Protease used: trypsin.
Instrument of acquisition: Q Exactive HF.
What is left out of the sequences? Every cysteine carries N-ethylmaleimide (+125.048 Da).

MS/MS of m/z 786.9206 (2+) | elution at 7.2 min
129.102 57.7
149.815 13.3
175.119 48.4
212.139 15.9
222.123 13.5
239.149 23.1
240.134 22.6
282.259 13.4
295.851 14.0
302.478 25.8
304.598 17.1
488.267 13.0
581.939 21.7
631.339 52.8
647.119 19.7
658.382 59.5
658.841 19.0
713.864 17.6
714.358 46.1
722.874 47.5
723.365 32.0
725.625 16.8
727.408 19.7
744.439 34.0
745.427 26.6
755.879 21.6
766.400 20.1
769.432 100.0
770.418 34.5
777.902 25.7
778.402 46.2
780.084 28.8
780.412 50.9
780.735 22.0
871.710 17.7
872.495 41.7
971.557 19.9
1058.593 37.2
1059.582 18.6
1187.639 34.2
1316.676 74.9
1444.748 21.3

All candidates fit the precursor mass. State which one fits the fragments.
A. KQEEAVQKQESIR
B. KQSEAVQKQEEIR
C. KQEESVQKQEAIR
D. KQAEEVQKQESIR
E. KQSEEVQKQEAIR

Candidate C. Series b and y, matched ions: 7 for A, 5 for B, 10 for C, 5 for D and 8 for E.

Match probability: 99%
Peak identities: 1316.68 is y11; 175.12 is y1; 722.87 is y12 2+; 778.40 is precursor-NH3 2+; 714.36 is y12-NH3 2+; 872.50 is y7; 1058.59 is y9; 1187.64 is y10; 744.44 is y6; 239.15 is b2-H2O; 240.13 is b2-NH3; 1444.75 is y12; 971.56 is y8; 727.41 is y6-NH3; 658.84 is y11 2+; 713.86 is y12-H2O 2+